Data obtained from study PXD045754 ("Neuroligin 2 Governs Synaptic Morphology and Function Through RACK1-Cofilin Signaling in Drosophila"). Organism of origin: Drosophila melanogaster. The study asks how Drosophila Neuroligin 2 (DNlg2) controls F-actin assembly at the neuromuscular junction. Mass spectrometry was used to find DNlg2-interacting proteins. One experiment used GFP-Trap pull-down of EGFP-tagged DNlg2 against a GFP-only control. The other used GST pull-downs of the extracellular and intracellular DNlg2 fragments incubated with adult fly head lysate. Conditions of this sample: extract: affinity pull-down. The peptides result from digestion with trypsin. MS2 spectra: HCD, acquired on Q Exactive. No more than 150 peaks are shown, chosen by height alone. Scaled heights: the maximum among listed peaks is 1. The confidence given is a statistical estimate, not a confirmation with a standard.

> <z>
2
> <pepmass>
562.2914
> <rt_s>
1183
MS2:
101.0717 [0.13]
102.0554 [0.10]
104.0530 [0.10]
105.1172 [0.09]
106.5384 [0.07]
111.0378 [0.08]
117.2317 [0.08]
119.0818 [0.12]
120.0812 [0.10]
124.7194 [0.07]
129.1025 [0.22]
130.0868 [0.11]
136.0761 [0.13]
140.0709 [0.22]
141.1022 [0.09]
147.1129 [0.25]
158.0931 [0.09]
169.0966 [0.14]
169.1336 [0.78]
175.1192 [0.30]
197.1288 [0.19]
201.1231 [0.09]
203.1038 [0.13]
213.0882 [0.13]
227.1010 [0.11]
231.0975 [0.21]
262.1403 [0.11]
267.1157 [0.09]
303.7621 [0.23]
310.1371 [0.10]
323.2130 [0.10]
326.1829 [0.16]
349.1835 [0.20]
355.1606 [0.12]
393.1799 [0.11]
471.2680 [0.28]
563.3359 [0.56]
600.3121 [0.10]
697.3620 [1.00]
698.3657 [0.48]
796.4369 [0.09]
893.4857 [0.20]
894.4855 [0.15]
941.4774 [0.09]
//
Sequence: ETPVPEQPAR
Confidence: 0.99
Formula: C48H78N14O17
Precursor error: +1.2 ppm
Intensity explained: 64%
Protein match: Protein bangles and beads (bnb, P29746)
Residues: 207-216
Taxon: Drosophila melanogaster
Assignments: {"175.12": "y1+", "471.27": "y4+", "600.31": "y5+", "697.36": "y6+", "349.18": "y6++", "796.44": "y7+", "893.49": "y8+", "231.10": "b2+", "158.09": "y1-NH3+", "326.18": "y3-NH3+", "213.09": "b2-H2O+", "310.14": "b3-H2O+", "102.06": "a1+", "203.10": "a2+", "141.10": "internal PA-CO", "169.10": "internal PA", "169.13": "internal PV-CO", "197.13": "internal PV", "227.10": "internal PE", "355.16": "internal PEQ", "101.07": "imm(Q)", "698.37": "y6+ iso1", "894.49": "y8+ iso1"}